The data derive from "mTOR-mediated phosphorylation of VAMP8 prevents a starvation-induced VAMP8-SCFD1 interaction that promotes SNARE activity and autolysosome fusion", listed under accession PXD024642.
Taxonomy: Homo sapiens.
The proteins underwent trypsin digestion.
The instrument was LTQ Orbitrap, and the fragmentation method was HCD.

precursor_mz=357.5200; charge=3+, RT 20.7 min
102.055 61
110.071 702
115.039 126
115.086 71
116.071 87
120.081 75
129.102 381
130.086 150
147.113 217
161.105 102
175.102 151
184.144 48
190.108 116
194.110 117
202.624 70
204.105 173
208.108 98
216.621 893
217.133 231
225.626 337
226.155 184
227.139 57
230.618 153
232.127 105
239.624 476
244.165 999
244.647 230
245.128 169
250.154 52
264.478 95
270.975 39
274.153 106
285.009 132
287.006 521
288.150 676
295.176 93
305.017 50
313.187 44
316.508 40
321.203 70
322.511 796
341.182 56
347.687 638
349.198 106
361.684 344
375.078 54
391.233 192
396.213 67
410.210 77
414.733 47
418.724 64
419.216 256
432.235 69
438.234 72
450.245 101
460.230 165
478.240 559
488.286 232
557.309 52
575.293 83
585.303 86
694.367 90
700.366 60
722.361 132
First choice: HKEM[Carbamidomethyl]PFPK
ID confidence: low
Next best: HKE[Carbamidomethyl]MPFPK - very low
Observed mass: 1069.538 Da
Annotation (top candidate): {"244.165": "y2", "110.071": "imm. H", "129.102": "y1-H2O", "488.286": "y4", "244.647": "y4²⁺", "147.113": "y1", "391.233": "y3", "226.155": "y2-H2O", "130.086": "y1-NH3", "120.081": "imm. F", "102.055": "imm. E", "227.139": "y2-NH3"}